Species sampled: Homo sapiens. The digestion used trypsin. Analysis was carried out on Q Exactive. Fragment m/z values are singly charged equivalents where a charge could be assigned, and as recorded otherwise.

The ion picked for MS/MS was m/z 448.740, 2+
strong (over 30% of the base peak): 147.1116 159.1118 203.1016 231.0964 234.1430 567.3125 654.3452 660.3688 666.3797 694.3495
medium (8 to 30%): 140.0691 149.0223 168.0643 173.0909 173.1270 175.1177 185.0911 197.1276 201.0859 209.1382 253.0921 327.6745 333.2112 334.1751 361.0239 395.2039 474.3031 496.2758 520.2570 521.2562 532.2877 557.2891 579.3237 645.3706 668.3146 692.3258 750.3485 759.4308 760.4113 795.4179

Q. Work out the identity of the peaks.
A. 147.1116 (y1), 203.1016 (a2), 231.0964 (b2), 234.1430 (y2), 333.2112 (y3), 334.1751 (internal VAY), 496.2758 (y4), 567.3125 (y5), 666.3797 (y6), 795.4179 (y7)

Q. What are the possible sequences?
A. TEVAYVSK
How sure: 99%

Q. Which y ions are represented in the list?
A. y1, y2, y3, y4, y5, y6 and y7.

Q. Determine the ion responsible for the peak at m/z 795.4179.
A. m/z 795.4179 = y7; the last 7 residues (EVAYVSK), charge 1+.

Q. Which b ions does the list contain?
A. b2.